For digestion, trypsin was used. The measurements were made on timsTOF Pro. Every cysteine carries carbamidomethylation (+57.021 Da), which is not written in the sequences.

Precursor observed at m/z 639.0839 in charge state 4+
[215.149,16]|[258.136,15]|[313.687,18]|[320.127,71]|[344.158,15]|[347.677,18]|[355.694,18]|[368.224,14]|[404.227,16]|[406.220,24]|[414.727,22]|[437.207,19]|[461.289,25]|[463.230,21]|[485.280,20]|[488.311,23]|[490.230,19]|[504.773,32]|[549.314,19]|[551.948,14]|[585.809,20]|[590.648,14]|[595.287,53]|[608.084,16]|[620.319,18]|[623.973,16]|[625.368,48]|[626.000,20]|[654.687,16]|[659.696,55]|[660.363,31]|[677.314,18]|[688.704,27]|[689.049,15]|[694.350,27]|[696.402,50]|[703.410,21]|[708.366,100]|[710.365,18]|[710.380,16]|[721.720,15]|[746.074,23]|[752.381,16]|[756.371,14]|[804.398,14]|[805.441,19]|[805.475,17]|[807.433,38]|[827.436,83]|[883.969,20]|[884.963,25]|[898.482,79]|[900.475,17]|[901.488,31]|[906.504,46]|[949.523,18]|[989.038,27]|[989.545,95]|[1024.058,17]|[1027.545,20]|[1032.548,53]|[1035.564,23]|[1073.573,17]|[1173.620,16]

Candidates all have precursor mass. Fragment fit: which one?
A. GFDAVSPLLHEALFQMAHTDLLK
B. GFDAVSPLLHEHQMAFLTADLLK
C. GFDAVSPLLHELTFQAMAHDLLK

Candidate C.

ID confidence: almost certain
Peak annotations: 827.436 = y7, 898.482 = y8, 320.127 = b3, 659.696 = y17^3+, 1032.548 = y18^2+, 696.402 = y6, 625.368 = y5, 504.773 = y9-H2O^2+, 688.704 = y18^3+, 989.038 = y17^2+, 461.289 = PLLH internal, 488.311 = y4, 703.410 = PLLHEL internal, 883.969 = y15^2+, 490.230 = b5, 900.475 = b9, 1073.573 = y19-NH3^2+, 1173.620 = y10, 721.720 = y19^3+, 551.948 = y14^3+